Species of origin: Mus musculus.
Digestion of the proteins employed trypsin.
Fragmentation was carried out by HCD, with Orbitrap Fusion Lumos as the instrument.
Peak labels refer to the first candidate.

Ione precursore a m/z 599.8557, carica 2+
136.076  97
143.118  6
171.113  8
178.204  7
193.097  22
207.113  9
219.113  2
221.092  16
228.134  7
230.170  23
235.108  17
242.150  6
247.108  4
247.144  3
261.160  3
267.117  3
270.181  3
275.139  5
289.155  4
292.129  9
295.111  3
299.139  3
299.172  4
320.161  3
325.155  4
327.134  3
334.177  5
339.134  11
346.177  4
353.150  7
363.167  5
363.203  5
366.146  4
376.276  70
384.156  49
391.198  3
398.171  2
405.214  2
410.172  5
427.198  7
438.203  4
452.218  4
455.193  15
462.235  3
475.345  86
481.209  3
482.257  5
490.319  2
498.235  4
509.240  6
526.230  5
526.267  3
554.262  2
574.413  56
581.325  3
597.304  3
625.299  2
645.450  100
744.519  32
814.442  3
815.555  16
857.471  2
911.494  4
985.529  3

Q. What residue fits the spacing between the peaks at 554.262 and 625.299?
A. The interval measures 71.037 and matches alanine (A), residue mass 71.037.

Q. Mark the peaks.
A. y1 (376.276); y2 (475.345); y3 (574.413); y4 (645.450); y5 (744.519); y6 (815.555); b2 (221.092); b3 (384.156); b4 (455.193); b5 (554.262); b6 (625.299); b3-H2O (366.146); a2 (193.097); a4 (427.198); a5 (526.267); a6 (597.304); internal AV-CO (143.118); internal AV (171.113); internal YA-CO (207.113); internal YA (235.108); internal AVA (242.150); internal VAV (270.181); internal YY-CO (299.139); internal YY (327.134); internal YAV (334.177); internal YYA (398.171); internal YAVA (405.214); Imm-Y (136.076); cleaved tag (230.170)

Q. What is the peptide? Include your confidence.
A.
#1 GYYAVAVVK[TMT6plex] [secure, 99%]